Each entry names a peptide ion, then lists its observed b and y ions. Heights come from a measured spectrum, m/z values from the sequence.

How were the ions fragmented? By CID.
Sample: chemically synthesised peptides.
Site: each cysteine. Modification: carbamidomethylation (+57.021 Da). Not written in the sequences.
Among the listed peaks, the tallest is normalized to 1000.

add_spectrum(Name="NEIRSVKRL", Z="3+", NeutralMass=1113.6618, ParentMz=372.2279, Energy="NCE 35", peakList=[(244.093,100,"b2"),(257.143,10,"b4^2"),(288.203,20,"y2"),(301.703,20,"y5^2"),(357.177,230,"b3"),(379.753,130,"y6^2"),(416.298,100,"y3"),(436.295,1000,"y7^2"),(492.291,90,"b8^2"),(500.817,350,"y8^2"),(602.398,20,"y5")])

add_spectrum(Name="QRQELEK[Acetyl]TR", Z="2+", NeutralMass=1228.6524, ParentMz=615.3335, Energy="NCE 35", peakList=[(175.119,40,"y1"),(271.638,40,"b4^2"),(276.167,130,"y2"),(285.167,210,"b2"),(328.180,20,"b5^2"),(344.703,10,"y5^2"),(413.226,100,"b3"),(446.272,1000,"y3"),(473.254,30,"y7^2"),(477.754,40,"b7^2"),(528.278,80,"b8^2"),(542.268,660,"b4"),(551.304,380,"y8^2"),(575.315,470,"y4"),(655.352,200,"b5"),(688.399,920,"y5"),(784.395,720,"b6"),(817.441,330,"y6"),(945.500,830,"y7"),(954.500,250,"b7"),(1055.548,280,"b8"),(1101.601,30,"y8")])

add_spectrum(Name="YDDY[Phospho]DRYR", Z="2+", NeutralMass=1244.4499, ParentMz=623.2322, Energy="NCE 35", peakList=[(279.098,30,"b2"),(305.159,10,"y4^2"),(338.182,80,"y2"),(394.124,20,"b3"),(426.674,410,"y5^2"),(454.645,10,"b6^2"),(484.187,1000,"y6^2"),(494.283,200,"y3"),(536.176,10,"b7^2"),(541.701,120,"y7^2"),(609.310,80,"y4"),(637.154,20,"b4"),(752.181,120,"b5"),(852.340,50,"y5"),(908.282,30,"b6"),(967.367,80,"y6"),(1071.346,120,"b7"),(1082.394,30,"y7")])

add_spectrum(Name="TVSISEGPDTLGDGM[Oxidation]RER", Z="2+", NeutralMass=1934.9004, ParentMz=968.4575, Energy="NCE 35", peakList=[(304.162,20,"y2"),(401.239,10,"b4"),(460.263,20,"y3"),(488.271,20,"b5"),(525.753,150,"y9^2"),(583.267,110,"y10^2"),(607.298,20,"y4"),(617.314,50,"b6"),(631.793,10,"y11^2"),(660.304,600,"y12^2"),(664.320,1000,"y5"),(674.336,50,"b7"),(724.825,20,"y13^2"),(768.341,40,"y14^2"),(771.388,20,"b8"),(779.346,30,"y6"),(824.883,50,"y15^2"),(836.368,110,"y7"),(868.399,150,"y16^2"),(886.415,390,"b9"),(917.934,30,"y17^2"),(949.452,30,"y8"),(987.463,140,"b10"),(1050.500,470,"y9"),(1100.547,70,"b11"),(1157.568,10,"b12"),(1272.595,590,"b13"),(1319.601,40,"y12"),(1632.753,10,"b16"),(1761.796,80,"b17")])

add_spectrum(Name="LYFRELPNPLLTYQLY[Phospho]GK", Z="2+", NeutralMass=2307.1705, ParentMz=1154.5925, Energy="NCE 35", peakList=[(447.164,220,"y3"),(560.248,230,"y4"),(580.324,100,"b4"),(622.345,10,"b10^2"),(678.887,10,"b11^2"),(688.307,20,"y5"),(709.367,280,"b5"),(729.411,10,"b12^2"),(810.943,10,"b13^2"),(822.451,620,"b6"),(851.370,340,"y6"),(874.972,10,"b14^2"),(919.504,80,"b7"),(931.514,30,"b15^2"),(942.985,70,"y15^2"),(952.418,740,"y7"),(1016.519,240,"y16^2"),(1033.547,820,"b8"),(1053.029,30,"b16^2"),(1065.502,290,"y8"),(1081.540,30,"b17^2"),(1098.050,70,"y17^2"),(1130.599,60,"b9"),(1178.586,40,"y9"),(1243.683,480,"b10"),(1275.638,530,"y10"),(1356.767,1000,"b11"),(1389.681,70,"y11"),(1457.815,310,"b12"),(1486.734,510,"y12"),(1599.818,80,"y13"),(1620.878,310,"b13"),(1748.937,240,"b14"),(1862.021,250,"b15")])